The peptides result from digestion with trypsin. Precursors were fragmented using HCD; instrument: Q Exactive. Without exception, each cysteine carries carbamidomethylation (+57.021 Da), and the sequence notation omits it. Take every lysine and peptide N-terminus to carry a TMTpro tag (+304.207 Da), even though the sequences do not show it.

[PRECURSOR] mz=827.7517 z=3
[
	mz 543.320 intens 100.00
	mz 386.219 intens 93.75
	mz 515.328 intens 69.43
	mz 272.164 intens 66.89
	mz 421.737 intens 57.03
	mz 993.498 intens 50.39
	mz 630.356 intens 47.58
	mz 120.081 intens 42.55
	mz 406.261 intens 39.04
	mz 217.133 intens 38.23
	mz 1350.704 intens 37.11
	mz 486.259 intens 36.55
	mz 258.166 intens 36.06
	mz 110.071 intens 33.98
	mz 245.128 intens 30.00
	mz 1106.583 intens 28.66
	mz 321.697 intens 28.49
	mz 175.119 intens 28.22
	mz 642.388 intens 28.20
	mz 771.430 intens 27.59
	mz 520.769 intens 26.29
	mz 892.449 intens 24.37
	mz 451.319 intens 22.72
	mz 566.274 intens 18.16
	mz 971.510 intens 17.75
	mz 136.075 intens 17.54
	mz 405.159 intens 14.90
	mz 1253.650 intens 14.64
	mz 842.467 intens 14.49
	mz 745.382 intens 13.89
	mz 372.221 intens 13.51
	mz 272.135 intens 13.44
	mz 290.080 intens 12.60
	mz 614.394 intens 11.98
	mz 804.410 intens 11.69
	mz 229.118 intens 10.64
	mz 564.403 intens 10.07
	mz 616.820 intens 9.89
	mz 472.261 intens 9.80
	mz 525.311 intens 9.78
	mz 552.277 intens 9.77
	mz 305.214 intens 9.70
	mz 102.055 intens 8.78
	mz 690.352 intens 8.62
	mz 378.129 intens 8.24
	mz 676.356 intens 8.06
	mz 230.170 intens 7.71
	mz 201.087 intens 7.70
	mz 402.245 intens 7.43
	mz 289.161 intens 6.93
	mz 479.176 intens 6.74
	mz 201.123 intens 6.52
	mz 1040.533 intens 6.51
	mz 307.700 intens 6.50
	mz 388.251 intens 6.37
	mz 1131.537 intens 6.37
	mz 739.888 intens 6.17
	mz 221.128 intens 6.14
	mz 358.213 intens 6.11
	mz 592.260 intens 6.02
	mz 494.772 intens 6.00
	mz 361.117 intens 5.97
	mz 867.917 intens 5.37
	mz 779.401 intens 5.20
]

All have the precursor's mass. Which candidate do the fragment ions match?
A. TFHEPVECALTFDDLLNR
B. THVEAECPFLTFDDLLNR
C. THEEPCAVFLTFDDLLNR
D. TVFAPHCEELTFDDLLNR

Option B.

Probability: 0.99
Interpreted peaks:
  543.320 b(2)
  386.219 b(4)²⁺
  515.328 y(4)
  272.164 b(2)²⁺
  421.737 b(5)²⁺
  993.498 y(8)
  630.356 y(5)
  120.081 imm. F
  406.261 b(1)
  217.133 internal-PF-CO
  1350.704 y(11)
  486.259 b(6)²⁺
  258.166 y(4)²⁺
  110.071 imm. H
  245.128 internal-PF
  1106.583 y(9)
  321.697 b(3)²⁺
  175.119 y(1)
  642.388 b(3)
  771.430 b(4)
  892.449 y(7)
  566.274 b(7)²⁺
  971.510 b(6)
  405.159 internal-CPF
  1253.650 y(10)
  842.467 b(5)
  745.382 y(6)
  272.135 y(2)-NH3
  290.080 internal-EC
  614.394 a(3)
  229.118 internal-VE
  525.311 b(2)-H2O
  305.214 cleaved tag
  102.055 imm. E
  378.129 internal-FDD
  201.087 internal-EA
  402.245 y(3)
  289.161 y(2)
  479.176 internal-TFDD
  201.123 internal-VE-CO
  1131.537 b(7)
  358.213 internal-PFL
  361.117 internal-AEC